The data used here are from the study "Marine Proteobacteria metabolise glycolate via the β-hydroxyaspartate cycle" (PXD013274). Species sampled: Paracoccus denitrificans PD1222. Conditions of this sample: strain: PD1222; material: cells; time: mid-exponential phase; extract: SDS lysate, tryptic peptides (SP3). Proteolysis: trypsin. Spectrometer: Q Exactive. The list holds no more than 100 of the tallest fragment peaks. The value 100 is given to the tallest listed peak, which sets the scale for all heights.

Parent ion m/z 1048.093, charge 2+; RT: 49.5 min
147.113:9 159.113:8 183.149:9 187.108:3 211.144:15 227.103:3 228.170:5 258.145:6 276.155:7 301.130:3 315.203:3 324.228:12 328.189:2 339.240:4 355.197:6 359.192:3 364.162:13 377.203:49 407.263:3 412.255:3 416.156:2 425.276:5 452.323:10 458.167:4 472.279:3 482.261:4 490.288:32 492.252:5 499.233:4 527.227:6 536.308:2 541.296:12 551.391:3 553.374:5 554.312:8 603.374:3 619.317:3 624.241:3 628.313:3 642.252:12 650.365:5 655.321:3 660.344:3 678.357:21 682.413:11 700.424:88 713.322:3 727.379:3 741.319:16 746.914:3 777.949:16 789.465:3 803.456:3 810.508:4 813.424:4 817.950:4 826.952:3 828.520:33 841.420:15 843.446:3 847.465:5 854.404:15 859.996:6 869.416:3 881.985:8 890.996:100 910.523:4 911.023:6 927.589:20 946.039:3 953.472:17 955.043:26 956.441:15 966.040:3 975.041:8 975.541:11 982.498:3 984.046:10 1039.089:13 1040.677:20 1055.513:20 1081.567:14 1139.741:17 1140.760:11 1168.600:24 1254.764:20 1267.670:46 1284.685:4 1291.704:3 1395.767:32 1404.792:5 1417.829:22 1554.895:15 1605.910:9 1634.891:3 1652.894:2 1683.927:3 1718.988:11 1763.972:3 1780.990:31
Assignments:
| m/z | ion |
|---|---|
| 147.11 | y1 |
| 159.11 | a2 |
| 183.15 | int. PI-CO |
| 187.11 | b2 |
| 211.14 | int. PI |
| 227.10 | int. PE |
| 228.17 | int. VK |
| 258.15 | y2-H2O |
| 276.16 | y2 |
| 301.13 | int. HY |
| 315.20 | b3 |
| 324.23 | int. PII |
| 328.19 | int. DVI |
| 339.24 | int. KPI |
| 355.20 | int. KPE |
| 359.19 | y3-H2O |
| 364.16 | int. PEH |
| 377.20 | y3 |
| 412.26 | b4 |
| 416.16 | int. HYD |
| 425.28 | int. PIIT |
| 452.32 | int. KPII |
| 472.28 | y4-H2O |
| 490.29 | y4 |
| 527.23 | int. PEHY |
| 541.30 | b5 |
| 603.37 | y5 |
| 642.25 | int. PEHYD |
| 650.37 | a6 |
| 660.34 | b6-H2O |
| 678.36 | b6 |
| 682.41 | y6-H2O |
| 700.42 | y6 |
| 741.32 | int. PEHYDV |
| 746.91 | b13++ |
| 777.95 | y13++ |
| 803.46 | b14++ |
| 810.51 | y7-H2O |
| 813.42 | a7 |
| 828.52 | y7 |
| 841.42 | b7 |
| 860.00 | b15++ |
| 881.99 | y15-H2O++ |
| 891.00 | y15++ |
| 910.52 | b16++ |
| 911.02 | b16++ iso1 |
| 927.59 | y8 |
| 946.04 | y16-H2O++ |
| 955.04 | y16++ |
| 956.44 | b8 |
| 966.04 | b17-H2O++ |
| 975.04 | b17++ |
| 975.54 | b17++ iso1 |
| 1039.09 | p-H2O++ |
| 1040.68 | y9 |
| 1055.51 | b9 |
| 1139.74 | y10 |
| 1168.60 | b10 |
| 1254.76 | y11 |
| 1267.67 | b11 |
| 1395.77 | b12 |
| 1417.83 | y12 |
| 1554.90 | y13 |
| 1605.91 | b14 |
| 1683.93 | y14 |
| 1718.99 | b15 |
| 1763.97 | y15-NH3 |
| 1780.99 | y15 |
Suggested sequence: SVKPEHYDVIVKPIITEK (0.99)
Theoretical neutral mass: 2094.1725 Da
Bond coverage: 16 of 17
Protein's organism: Paracoccus denitrificans
Observed mass: 2094.171 Da